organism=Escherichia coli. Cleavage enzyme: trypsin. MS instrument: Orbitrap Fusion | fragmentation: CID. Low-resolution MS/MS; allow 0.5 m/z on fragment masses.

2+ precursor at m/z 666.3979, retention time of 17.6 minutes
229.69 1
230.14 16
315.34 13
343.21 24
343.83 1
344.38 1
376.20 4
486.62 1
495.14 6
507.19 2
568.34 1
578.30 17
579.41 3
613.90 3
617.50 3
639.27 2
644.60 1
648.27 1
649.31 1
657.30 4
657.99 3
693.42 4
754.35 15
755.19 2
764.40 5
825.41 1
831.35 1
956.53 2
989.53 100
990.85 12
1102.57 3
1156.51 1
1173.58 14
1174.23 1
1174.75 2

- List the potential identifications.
  [TMT6plex]-IPQADAMK[TMT6plex]
Reliability: very high, 99%

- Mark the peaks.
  {"315.34": "a1", "343.21": "b1", "376.20": "y1", "495.14": "y7++", "507.19": "y2", "568.34": "b3", "578.30": "y3", "579.41": "y3 M+1", "657.30": "p-H2O++", "693.42": "y4", "754.35": "b5", "755.19": "b5 M+1", "764.40": "y5", "825.41": "b6", "956.53": "b7", "989.53": "y7"}

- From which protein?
  Adenylate kinase (adk, P69442), residues 90 to 97.

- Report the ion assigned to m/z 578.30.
  m/z 578.30 corresponds to y3, i.e. the last 3 residues (AMK), charge 1+.